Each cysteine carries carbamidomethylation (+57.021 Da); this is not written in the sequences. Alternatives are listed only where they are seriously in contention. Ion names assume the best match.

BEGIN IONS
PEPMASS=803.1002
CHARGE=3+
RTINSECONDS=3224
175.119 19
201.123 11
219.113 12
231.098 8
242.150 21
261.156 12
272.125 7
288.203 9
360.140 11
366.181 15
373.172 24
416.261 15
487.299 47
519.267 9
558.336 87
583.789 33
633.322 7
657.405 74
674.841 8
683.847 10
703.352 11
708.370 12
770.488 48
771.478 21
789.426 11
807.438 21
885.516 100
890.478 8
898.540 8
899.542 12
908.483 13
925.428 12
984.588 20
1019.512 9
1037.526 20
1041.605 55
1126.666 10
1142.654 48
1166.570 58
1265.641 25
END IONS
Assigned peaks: y1 at 175.119; y2 at 288.203; y3 at 416.261; y4 at 487.299; y5 at 558.336; y6 at 657.405; y7 at 770.488; y8 at 885.516; y9 at 984.588; y10 at 1041.605; y11 at 1142.654; b2 at 242.150; b6 at 708.370; b7 at 807.438; b8 at 908.483; b9 at 1037.526; b9 2+ at 519.267; b10 at 1166.570; b10 2+ at 583.789; b11 at 1265.641; b11 2+ at 633.322; b12 2+ at 683.847; b7-H2O at 789.426; b8-H2O at 890.478; b9-H2O at 1019.512; b12-H2O 2+ at 674.841; b13-H2O 2+ at 703.352; TV internal at 201.123; TE internal at 231.098; GVD internal at 272.125; TEE internal at 360.140; TGVD internal at 373.172
Best match: IQVEHTVTEEVTGVDLVAAQLR
Est. probability: 0.99
Mods: none
Molecular formula: C104H175N29O36
Precursor mass error: +1.4 ppm
Cleavages seen: 17 of 21
From protein: Pyruvate carboxylase (FRAAL0680, Q0RSV0)
Taxon: Frankia alni
Measured neutral mass: 2406.279 Da

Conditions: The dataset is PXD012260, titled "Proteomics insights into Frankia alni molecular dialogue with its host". Sample origin: Frankia alni ACN14a. Sample details: strain: ACN14a. Digestion: trypsin. Instrument: Q Exactive.